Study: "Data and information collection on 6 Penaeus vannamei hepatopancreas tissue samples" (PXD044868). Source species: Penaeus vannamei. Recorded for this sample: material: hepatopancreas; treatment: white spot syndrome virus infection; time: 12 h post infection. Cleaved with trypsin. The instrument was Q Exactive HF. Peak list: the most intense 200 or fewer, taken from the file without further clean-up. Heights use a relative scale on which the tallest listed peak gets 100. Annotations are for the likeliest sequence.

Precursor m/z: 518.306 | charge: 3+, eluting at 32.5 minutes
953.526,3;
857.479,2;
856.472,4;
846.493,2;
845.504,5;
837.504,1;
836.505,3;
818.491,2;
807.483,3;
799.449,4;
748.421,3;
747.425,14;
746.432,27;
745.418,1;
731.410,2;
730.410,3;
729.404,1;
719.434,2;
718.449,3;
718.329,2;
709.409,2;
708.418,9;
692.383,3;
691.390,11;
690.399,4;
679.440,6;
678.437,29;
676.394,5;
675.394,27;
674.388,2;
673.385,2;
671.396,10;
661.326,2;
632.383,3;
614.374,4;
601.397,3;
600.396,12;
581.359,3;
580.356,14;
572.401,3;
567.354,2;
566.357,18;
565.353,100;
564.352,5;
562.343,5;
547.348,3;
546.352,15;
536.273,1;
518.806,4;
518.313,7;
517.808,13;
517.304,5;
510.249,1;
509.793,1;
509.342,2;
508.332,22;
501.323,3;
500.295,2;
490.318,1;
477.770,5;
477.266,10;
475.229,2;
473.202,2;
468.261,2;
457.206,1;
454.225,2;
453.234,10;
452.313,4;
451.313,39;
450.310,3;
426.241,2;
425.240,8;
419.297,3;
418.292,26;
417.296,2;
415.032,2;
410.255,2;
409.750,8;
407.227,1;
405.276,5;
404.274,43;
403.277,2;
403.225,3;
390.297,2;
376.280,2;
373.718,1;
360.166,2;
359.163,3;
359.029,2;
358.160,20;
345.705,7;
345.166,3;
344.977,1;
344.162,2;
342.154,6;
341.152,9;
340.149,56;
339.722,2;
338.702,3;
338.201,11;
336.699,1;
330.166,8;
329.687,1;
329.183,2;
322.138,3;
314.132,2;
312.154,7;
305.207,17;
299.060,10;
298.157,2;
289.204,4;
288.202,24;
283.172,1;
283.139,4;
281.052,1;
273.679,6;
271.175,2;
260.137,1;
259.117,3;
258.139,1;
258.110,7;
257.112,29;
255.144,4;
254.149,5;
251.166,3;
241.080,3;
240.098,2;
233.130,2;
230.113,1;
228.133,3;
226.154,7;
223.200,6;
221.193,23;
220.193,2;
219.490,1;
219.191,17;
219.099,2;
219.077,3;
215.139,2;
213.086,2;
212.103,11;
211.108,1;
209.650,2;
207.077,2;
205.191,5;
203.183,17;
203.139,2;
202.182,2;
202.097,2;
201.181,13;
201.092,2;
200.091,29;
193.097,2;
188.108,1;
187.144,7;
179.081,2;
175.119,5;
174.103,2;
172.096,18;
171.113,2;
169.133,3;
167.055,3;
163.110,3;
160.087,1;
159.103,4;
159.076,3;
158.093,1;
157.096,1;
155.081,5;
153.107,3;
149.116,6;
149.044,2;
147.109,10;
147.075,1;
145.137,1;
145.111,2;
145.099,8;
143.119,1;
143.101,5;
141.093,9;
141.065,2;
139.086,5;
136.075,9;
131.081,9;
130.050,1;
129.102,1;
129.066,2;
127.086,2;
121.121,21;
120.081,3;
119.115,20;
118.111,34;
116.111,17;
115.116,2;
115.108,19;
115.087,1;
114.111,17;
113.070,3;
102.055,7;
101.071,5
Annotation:
imm. Q 101.071
imm. E 102.055
tag reporter 114.111
tag reporter 115.108
tag reporter 115.116
tag reporter 116.111
tag reporter 118.111
tag reporter 119.115
tag reporter 121.121
y3-H2O++ 345.705
a1+ 390.297
b1+ 418.292
b1+ 13C 419.297
y1+ 451.313
y1+ 13C 452.313
b2+ 546.352
y2-H2O+ 562.343
y2+ 580.356
y2+ 13C 581.359
b3+ 675.394
b3+ 13C 676.394
y3-H2O+ 690.399
y3-NH3+ 691.390
y3+ 708.418
b4-NH3+ 729.404
b4+ 746.432
y4+ 807.483
b5+ 845.504
Top hit: [iTRAQ8plex]-LQEAVQEK[iTRAQ8plex]
Probability correct: 99%
PTMs: an iTRAQ 8-plex tag on the N-terminus and an iTRAQ 8-plex tag on K8; Monoisotopic mass: 1551.9082 Da; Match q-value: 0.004; Observed mass: 1551.896 Da; Order not fixed by the main ion series: none
Probable second peptide in the scan: [iTRAQ8plex]-VPVPGGAGYK[iTRAQ8plex], 3+, precursor 518.31. Ions: b3+ 600.396, y2+ 614.374, y3+ 671.396, y6+ 856.472, y7+ 953.526